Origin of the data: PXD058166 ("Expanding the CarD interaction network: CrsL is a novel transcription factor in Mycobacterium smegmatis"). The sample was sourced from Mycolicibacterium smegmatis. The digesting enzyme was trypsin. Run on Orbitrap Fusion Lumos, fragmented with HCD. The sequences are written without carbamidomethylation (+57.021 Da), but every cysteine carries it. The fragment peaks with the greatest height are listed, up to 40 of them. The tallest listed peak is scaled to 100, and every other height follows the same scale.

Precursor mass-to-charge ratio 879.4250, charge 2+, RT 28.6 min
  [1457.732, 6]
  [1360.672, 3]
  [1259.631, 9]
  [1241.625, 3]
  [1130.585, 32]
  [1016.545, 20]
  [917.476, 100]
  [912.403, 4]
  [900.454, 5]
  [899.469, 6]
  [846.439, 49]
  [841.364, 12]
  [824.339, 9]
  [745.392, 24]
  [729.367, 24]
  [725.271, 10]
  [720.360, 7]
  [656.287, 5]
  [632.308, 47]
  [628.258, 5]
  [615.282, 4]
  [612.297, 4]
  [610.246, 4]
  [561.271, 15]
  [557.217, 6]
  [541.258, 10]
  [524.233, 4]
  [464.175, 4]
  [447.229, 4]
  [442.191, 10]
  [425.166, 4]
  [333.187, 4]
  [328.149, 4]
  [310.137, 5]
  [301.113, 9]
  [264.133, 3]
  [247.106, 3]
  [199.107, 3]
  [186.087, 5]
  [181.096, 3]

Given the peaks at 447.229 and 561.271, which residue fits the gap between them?
Observed difference: 114.042. Matching residue: asparagine (N). Residue mass: 114.043.

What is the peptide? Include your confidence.
ANDPTENVATIANNGTR
Confidence: firm

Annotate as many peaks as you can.
y3 333.19, y4 447.23, y5 561.27, y6 632.31, y7 745.39, y8 846.44, y9 917.48, y10 1016.55, y11 1130.59, y12 1259.63, y13 1360.67, y14 1457.73, y14++ 729.37, b2 186.09, b3 301.11, b6 628.26, b8 841.36, b9 912.40, y6-NH3 615.28, y9-H2O 899.47, y9-NH3 900.45, y12-H2O 1241.63, y14-H2O++ 720.36, b6-H2O 610.25, b7-NH3 725.27, b8-NH3 824.34, internal PT-H2O 181.10, internal PT 199.11, internal PTE-H2O 310.14, internal PTE 328.15, internal PTEN 442.19, internal PTENV 541.26, internal PTENVA 612.30